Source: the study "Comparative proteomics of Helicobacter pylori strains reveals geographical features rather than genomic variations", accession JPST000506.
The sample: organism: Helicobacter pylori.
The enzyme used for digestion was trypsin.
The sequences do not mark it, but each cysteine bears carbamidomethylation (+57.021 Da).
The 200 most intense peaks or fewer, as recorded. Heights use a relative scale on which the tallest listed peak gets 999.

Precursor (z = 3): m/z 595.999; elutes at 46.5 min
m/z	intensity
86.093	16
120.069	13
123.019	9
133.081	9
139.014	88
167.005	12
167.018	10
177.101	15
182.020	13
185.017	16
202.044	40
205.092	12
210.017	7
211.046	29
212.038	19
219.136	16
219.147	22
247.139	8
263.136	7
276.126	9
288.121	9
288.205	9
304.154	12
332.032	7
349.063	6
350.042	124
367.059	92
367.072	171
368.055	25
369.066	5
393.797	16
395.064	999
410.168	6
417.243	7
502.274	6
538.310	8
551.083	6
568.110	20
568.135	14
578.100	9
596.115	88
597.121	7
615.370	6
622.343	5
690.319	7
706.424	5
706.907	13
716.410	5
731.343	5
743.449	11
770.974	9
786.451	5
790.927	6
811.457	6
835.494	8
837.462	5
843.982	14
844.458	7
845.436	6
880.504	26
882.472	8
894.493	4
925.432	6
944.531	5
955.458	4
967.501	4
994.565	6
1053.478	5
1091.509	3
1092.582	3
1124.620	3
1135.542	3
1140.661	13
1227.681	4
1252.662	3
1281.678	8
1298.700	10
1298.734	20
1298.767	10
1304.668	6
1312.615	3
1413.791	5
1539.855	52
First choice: VFGAIASFLHQVVELR
Estimated probability: 0.90
Modifications: none
Formula: C84H132N22O21
Monoisotopic mass: 1784.9937 Da
Backbone bonds with an ion: 10 of 15
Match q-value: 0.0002
Protein match: NADH:ubiquinone oxidoreductase subunit L (AA973_05765, A0A1A9HC45)
Protein positions: 546-561
Species: Helicobacter pylori
Assignments: 1539.855 [y14]; 880.504 [y7]; 219.147 [a2]; 1298.734 [y11]; 843.982 [y15++]; 1140.661 [y9]; 743.449 [y6]; 288.205 [y2]; 417.243 [y3]; 706.424 [y12++]; 1227.681 [y10]